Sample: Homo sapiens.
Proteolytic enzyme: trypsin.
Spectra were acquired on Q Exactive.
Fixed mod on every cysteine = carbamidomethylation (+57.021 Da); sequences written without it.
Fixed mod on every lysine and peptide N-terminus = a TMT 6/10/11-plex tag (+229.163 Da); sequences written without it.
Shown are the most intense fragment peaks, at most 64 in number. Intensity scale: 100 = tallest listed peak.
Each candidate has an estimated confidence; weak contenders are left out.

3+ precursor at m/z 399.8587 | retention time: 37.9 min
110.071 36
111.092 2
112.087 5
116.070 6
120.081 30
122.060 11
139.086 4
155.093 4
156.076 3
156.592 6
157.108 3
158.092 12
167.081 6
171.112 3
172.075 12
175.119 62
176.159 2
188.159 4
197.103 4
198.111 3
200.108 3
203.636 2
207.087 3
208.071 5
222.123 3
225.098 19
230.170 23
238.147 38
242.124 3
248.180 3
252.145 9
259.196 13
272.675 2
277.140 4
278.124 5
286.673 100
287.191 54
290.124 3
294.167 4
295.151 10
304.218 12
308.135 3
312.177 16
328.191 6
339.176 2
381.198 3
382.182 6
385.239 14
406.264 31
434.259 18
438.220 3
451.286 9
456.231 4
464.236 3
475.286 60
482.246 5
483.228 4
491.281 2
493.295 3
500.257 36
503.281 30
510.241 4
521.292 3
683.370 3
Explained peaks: {"110.07": "Imm-H", "112.09": "Imm-R-NH3", "120.08": "Imm-F", "156.59": "y2²⁺", "157.11": "y1-H2O", "158.09": "y1-NH3", "175.12": "y1", "230.17": "cleaved tag", "259.20": "a1", "287.19": "b1", "294.17": "y2-H2O", "295.15": "y2-NH3", "312.18": "y2", "503.28": "b3-H3PO4"}
Assignment: GS(+79.97)FGEVHR (moderate); GFS(+79.97)GEVHR (very low)
Neutral mass: 1196.554 Da